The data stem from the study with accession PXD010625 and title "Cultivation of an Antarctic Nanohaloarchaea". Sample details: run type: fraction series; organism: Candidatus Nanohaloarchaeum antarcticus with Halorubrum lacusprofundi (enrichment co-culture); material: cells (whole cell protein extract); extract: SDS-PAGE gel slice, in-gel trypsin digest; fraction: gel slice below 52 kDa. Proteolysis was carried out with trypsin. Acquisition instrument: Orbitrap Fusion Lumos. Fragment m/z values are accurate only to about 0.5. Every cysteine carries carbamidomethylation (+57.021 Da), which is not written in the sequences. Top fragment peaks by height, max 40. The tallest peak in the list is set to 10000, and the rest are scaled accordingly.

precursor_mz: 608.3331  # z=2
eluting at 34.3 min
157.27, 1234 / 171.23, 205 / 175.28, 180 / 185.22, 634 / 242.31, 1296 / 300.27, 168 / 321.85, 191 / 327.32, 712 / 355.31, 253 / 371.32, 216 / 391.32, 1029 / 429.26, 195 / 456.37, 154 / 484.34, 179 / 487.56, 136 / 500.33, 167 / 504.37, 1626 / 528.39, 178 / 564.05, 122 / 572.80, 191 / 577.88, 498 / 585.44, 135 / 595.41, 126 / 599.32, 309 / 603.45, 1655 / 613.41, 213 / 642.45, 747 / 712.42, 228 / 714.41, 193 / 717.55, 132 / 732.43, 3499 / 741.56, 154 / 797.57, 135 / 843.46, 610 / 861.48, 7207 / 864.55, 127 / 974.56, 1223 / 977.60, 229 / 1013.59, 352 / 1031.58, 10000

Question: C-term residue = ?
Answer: Residue: arginine (R).

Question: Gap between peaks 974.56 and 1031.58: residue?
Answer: The gap comes to 57.02. The residue that fits is glycine (G), residue mass 57.02.

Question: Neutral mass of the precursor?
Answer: 1214.652 Da, which is the difference m/z − 1.00728 multiplied by 2.

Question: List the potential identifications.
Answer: ALGLEEVISER (confidence 99%)

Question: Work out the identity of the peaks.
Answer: y9 at 1031.58 | y7 at 861.48 | y6 at 732.43 | y5 at 603.45 | y4 at 504.37 | b3 at 242.31 | a2 or y1-H2O at 157.27 | y8 at 974.56 | y3 at 391.32 | a4 at 327.32 | b2 at 185.22 | y7-H2O at 843.46 | parent-H2O++ at 599.32 | b4 at 355.31 | b7 at 712.42 | b6 at 613.41 | b5 at 484.34 | b6-H2O at 595.41

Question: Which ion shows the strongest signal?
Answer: At m/z 1031.58 the ion is y9, which denotes the last 9 residues (GLEEVISER), charge 1+.